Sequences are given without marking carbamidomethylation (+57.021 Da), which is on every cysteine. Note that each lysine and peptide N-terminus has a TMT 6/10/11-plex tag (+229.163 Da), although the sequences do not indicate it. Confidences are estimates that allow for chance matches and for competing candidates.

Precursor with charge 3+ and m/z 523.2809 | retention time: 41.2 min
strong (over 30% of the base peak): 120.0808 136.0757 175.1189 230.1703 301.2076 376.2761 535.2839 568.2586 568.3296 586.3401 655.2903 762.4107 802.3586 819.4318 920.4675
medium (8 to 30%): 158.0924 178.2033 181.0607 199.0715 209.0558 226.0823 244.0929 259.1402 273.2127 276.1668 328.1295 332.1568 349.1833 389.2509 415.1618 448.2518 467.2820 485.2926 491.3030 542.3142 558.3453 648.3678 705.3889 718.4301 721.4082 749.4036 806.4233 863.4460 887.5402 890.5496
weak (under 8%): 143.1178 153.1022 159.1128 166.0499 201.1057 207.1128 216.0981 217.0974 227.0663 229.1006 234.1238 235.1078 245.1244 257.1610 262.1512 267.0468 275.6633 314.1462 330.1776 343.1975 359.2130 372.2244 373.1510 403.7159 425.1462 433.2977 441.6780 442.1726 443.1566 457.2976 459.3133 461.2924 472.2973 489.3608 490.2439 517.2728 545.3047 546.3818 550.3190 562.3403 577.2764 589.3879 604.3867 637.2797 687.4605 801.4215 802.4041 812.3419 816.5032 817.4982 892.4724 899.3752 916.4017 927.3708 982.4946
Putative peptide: APSTYGGGLSVSSR
Certainty: very strong, 99%
Modifications: only the fixed ones
Precursor error: +0.3 ppm
Explained intensity: 53%
Backbone bonds with an ion: 12 of 13
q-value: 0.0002
Precursor neutral mass: 1566.821 Da
Labelled peaks: 175.1189 y(1), 262.1512 y(2), 349.1833 y(3), 448.2518 y(4), 535.2839 y(5), 648.3678 y(6), 705.3889 y(7), 762.4107 y(8), 819.4318 y(9), 982.4946 y(10), 301.2076 b(1), 485.2926 b(3), 586.3401 b(4), 749.4036 b(5), 806.4233 b(6), 863.4460 b(7), 920.4675 b(8), 158.0924 y(1)-NH3, 245.1244 y(2)-NH3, 332.1568 y(3)-NH3, 259.1402 y(5)-H2O^2+, 801.4215 y(9)-H2O, 802.4041 y(9)-NH3, 577.2764 y(12)-NH3^2+, 467.2820 b(3)-H2O, 568.3296 b(4)-H2O, 273.2127 a(1), 457.2976 a(3), 558.3453 a(4), 721.4082 a(5), 892.4724 a(8), 517.2728 parent-H2O^3+, 136.0757 imm. Y, 230.1703 cleaved tag

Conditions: Sample organism: Mus musculus. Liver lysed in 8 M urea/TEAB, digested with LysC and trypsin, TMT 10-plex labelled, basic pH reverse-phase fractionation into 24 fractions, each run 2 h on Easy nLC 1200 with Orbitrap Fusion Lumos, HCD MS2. The sample: run type: fraction series; material: liver; genotype: Hlcs floxed; time: 24 h fasted; tmt mix: eGFP-injected control and iCre-injected Hlcs liver knockout; fraction: 13. Protease used: trypsin. The measurements used Orbitrap Fusion Lumos as the mass spectrometer and HCD for fragmentation.